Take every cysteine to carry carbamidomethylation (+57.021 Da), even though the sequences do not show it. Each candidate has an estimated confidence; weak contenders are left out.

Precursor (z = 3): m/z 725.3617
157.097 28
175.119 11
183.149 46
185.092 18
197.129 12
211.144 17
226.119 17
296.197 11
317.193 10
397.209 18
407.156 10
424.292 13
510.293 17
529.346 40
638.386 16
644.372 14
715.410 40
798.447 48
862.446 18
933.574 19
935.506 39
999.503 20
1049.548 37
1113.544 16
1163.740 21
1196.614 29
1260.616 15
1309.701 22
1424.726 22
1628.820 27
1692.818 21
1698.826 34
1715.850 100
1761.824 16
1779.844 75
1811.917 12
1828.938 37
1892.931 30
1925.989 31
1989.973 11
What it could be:
  PSPLSGFDLFNHM[Oxidation]ADIVAAR | high, 99%
Mods: oxidation on M13
Chemical formula: C97H148N26O29S
Share of listed intensity explained: 76%
Cleavages seen: 13 of 19
Residues the ladder does not order: P1-S2, G6-L9, I16-V17
Peak labels: 1715.850: y16-CH4SO, 1779.844: y16, 798.447: y8-CH4SO, 715.410: y7, 529.346: y5, 935.506: y9-CH4SO, 1049.548: y10-CH4SO, 1828.938: y17-CH4SO, 1925.989: y18-CH4SO, 1892.931: y17, 1196.614: y11-CH4SO, 157.097: a2, 1628.820: y15-CH4SO, 1424.726: y13-CH4SO, 1309.701: y12-CH4SO, 1692.818: y15, 999.503: y9, 185.092: b2, 862.446: y8, 1761.824: y16-H2O, 1113.544: y10, 1260.616: y11, 644.372: y6, 1989.973: y18, 175.119: y1, 407.156: int SGFD, 317.193: y3

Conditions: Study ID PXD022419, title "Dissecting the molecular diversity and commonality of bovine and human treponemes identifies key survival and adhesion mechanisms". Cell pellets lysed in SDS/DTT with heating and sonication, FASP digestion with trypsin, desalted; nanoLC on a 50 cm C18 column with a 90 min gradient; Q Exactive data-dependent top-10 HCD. Sample details: organism: Treponema phagedenis; material: cell pellet. Digestion of the proteins employed trypsin. Spectra were acquired on Q Exactive.